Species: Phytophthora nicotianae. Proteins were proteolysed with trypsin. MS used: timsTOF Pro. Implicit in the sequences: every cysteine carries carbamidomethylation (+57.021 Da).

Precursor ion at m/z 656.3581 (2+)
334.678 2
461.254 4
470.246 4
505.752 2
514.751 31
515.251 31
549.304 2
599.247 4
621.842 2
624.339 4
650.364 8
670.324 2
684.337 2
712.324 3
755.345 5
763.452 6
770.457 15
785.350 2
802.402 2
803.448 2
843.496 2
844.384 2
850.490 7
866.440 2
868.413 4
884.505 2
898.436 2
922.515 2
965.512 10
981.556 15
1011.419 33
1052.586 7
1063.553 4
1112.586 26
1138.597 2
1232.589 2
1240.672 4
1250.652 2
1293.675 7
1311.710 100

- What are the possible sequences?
  AKFDSLTQVFR
Match confidence: secure, 99%

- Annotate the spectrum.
    549.304 y4+
  650.364 y5+
  763.452 y6+
  850.490 y7+
  965.512 y8+
  1112.586 y9+
  1240.672 y10+
  1311.710 prec+
Likely interfering peptide: LFAPNPVLAQSR (2+), giving y7+ 770.457, y8+ 884.505, y9+ 981.556, y10+ 1052.586